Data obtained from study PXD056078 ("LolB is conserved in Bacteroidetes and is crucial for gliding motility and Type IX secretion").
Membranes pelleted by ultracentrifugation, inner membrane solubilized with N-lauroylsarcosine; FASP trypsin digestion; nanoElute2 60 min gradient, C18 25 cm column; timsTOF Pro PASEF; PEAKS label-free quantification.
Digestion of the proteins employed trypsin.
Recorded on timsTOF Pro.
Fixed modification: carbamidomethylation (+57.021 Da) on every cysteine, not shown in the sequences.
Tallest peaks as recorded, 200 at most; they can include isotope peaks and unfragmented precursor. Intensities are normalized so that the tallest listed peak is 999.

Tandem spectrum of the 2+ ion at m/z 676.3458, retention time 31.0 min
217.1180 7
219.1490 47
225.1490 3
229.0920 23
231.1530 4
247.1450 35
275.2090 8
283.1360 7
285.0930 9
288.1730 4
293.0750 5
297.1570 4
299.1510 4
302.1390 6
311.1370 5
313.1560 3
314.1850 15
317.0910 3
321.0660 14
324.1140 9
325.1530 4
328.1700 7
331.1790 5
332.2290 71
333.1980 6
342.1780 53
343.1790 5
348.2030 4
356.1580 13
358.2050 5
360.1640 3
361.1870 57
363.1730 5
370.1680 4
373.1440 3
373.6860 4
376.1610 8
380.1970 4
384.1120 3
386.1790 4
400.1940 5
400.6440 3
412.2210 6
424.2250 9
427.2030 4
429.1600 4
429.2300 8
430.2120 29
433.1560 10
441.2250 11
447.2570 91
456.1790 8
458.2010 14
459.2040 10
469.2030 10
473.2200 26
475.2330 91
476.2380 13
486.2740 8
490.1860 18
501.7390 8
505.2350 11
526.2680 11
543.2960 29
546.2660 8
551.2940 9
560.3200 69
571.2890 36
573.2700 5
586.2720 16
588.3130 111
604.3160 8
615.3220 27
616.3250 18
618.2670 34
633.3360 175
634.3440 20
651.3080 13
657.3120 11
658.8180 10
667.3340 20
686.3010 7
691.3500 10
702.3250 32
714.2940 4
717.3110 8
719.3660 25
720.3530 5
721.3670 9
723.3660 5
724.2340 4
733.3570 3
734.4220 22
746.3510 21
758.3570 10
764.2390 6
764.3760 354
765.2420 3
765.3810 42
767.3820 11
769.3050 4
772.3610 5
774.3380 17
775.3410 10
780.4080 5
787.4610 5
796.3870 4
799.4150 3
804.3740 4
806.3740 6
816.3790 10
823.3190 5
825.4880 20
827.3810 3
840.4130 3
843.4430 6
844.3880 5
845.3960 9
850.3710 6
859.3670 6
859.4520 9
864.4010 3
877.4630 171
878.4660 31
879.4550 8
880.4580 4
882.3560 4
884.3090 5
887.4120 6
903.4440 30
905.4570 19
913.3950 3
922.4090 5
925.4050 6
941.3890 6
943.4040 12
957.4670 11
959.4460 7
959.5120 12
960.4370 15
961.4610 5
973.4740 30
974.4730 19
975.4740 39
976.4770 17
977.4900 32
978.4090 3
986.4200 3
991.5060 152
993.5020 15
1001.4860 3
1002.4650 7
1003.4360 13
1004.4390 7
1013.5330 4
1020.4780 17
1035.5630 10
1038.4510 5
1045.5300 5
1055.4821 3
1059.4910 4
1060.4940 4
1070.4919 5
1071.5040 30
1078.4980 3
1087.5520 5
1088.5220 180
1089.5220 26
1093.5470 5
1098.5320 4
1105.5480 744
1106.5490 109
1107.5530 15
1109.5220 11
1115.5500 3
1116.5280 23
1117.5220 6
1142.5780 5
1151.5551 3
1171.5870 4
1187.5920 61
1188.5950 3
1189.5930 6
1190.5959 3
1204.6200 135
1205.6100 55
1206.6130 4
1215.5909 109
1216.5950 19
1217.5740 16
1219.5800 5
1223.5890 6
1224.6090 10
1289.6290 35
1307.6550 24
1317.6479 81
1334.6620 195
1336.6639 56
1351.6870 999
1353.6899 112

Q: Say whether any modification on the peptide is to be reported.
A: No modifications to list.

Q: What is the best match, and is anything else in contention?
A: FVNNLMWDGKK
Conf.: near certain
Other possibilities: none close

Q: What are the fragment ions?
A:
219.1490,a2
229.0920,internal-NN
247.1450,b2
275.2090,y2
332.2290,y3
333.1980,a3
342.1780,internal-NNL
343.1790,internal-NNL isotope
361.1870,b3
373.6860,y6-H2O++
433.1560,internal-MWD
447.2570,y4
458.2010,b4-NH3
473.2200,internal-NNLM
475.2330,b4
476.2380,b4 isotope
560.3200,a5
571.2890,b5-NH3
588.3130,b5
615.3220,y5-H2O
616.3250,y5-H2O isotope
633.3360,y5
634.3440,y5 isotope
667.3340,precursor-H2O++
702.3250,b6-NH3
719.3660,b6
764.3760,y6
765.3810,y6 isotope
859.4520,y7-H2O
877.4630,y7
878.4660,y7 isotope
887.4120,b7-H2O
991.5060,y8
1002.4650,b8-H2O
1003.4360,b8-NH3
1004.4390,b8-NH3 isotope
1020.4780,b8
1087.5520,y9-H2O
1088.5220,y9-NH3
1089.5220,y9-NH3 isotope
1105.5480,y9
1106.5490,y9 isotope
1107.5530,y9 2nd isotope
1187.5920,y10-NH3
1188.5950,y10-NH3 isotope
1204.6200,y10
1351.6870,precursor